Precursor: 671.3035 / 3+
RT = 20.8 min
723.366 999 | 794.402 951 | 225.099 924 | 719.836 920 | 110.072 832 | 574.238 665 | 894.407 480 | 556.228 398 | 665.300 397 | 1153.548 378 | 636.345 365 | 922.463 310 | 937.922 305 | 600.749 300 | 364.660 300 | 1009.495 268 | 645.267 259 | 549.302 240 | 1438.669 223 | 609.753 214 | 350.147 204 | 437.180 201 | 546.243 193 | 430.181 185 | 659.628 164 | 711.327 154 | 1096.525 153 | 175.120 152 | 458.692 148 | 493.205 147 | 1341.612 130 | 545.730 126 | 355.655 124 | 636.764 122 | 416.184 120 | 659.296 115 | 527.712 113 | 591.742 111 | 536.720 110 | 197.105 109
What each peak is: imm. H 110.072, y(1) 175.120, a(2) 197.105, b(2) 225.099, internal-PDH 350.147, b(7)-H2O²⁺ 355.655, b(7)²⁺ 364.660, b(8)²⁺ 430.181, b(4) 437.180, b(9)²⁺ 458.692, b(10)-H2O²⁺ 493.205, b(11)-H2O²⁺ 536.720, b(11)²⁺ 545.730, a(5) 546.243, y(5) 549.302, b(5)-H2O 556.228, b(5) 574.238, b(12)-H2O²⁺ 600.749, b(12)²⁺ 609.753, b(13)-NH3²⁺ 636.764, b(13)²⁺ 645.267, p-H2O³⁺ 665.300, y(15)-NH3²⁺ 711.327, y(15)²⁺ 719.836, y(7) 723.366, y(8) 794.402, y(18)²⁺ 894.407, y(9) 922.463, y(19)²⁺ 937.922, y(10) 1009.495, y(11) 1096.525, y(12) 1153.548, y(14) 1341.612, y(15) 1438.669
Assignment: HSPDHPGMGSSQASSSSSLR
How sure: firm, 99%
Alternative assignments: none in contention
Modifications: none
Formula: C79H126N28O32S
Calculated monoisotopic mass: 2010.8814 Da
Precursor error: +3.6 ppm
Neutral mass: 2010.889 Da
Stretches of unproven order: P3-D4, S16-L19

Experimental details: Source organism: Homo sapiens. The protease used was trypsin. The peptide ions were fragmented by HCD.